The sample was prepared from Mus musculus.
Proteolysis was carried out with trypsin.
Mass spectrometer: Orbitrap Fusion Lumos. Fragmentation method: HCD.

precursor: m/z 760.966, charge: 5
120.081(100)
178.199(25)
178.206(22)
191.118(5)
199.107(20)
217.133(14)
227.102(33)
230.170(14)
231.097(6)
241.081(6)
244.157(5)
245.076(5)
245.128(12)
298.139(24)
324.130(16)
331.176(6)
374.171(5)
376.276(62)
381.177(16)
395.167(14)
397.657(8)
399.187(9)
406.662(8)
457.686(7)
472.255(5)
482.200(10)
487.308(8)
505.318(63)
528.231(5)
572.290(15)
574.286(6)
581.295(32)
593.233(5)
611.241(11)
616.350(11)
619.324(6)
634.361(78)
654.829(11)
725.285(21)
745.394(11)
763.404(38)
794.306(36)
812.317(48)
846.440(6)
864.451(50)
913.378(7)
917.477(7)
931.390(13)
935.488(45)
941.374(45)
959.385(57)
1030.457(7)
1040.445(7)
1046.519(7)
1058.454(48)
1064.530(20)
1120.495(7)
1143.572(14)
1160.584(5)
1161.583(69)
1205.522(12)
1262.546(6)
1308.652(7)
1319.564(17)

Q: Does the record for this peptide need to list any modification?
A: Yes (a TMT 6/10/11-plex tag on K33).

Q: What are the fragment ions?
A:
120.081	immonium F
199.107	int(PE-CO)
217.133	int(PF-CO)
227.102	int(PE)
230.170	intact tag
231.097	int(TE)
244.157	y(2)-H2O++
245.076	int(DE)
245.128	int(PF)
298.139	int(PEA)
324.130	b(3)+
374.171	int(FPE)
376.276	y(1)+
395.167	b(4)+
397.657	b(8)-H2O++
399.187	int(PEAT)
406.662	b(8)++
482.200	b(5)+
487.308	y(2)-H2O+
505.318	y(2)+
528.231	int(PEATE)
572.290	y(8)-H2O++
574.286	int(PFLTD)
581.295	y(8)++
593.233	b(6)-H2O+
611.241	b(6)+
616.350	y(3)-H2O+
634.361	y(3)+
654.829	y(9)++
725.285	b(7)+
745.394	y(4)-H2O+
763.404	y(4)+
794.306	b(8)-H2O+
812.317	b(8)+
846.440	y(5)-H2O+
864.451	y(5)+
917.477	y(6)-H2O+
931.390	a(9)+
935.488	y(6)+
941.374	b(9)-H2O+
959.385	b(9)+
1030.457	a(10)+
1040.445	b(10)-H2O+
1046.519	y(7)-H2O+
1058.454	b(10)+
1064.530	y(7)+
1143.572	y(8)-H2O+
1161.583	y(8)+
1205.522	b(11)+
1262.546	b(12)+
1308.652	y(9)+
1319.564	b(13)+

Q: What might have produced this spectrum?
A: ADHASENSFVFGGPFLTDESSLLAFPEATEEEK(+229.16)
ID confidence: very strong, 99%
Other possibilities: -